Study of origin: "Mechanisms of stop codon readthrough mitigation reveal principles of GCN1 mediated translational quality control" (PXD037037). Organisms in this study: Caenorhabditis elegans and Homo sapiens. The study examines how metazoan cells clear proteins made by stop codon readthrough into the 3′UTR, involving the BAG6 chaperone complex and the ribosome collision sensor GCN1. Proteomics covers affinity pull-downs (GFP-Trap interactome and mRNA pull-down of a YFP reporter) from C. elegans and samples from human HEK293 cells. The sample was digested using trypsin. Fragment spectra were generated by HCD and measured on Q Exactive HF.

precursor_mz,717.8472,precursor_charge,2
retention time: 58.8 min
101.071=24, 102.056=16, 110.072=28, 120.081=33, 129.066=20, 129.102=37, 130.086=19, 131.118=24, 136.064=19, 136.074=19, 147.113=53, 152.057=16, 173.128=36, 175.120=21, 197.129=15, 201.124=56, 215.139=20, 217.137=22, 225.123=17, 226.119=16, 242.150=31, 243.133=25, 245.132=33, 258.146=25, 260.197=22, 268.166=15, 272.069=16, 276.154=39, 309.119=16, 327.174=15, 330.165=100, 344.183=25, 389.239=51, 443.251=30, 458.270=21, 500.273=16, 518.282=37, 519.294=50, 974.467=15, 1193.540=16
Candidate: IQNMYEHPQFK [90%]
Elemental formula: C65H95N17O18S
Calculated monoisotopic mass: 1433.6762 Da
Precursor error: +2.6 ppm
Cleavages seen: 3 of 10
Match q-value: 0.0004
Source protein: ABC transporter, class E (abce-1, Q9U2K8)
Neutral mass: 1433.680 Da
Order not shown by the fragments: I1-Q2, N3-H7, P8-F10
Fragment ions: 101.071 (immonium Q), 102.056 (immonium E), 110.072 (immonium H), 120.081 (immonium F), 129.102 (y1-H2O), 130.086 (y1-NH3), 136.074 (immonium Y), 147.113 (y1), 225.123 (b2-NH3), 242.150 (b2), 519.294 (y4), 1193.540 (y9)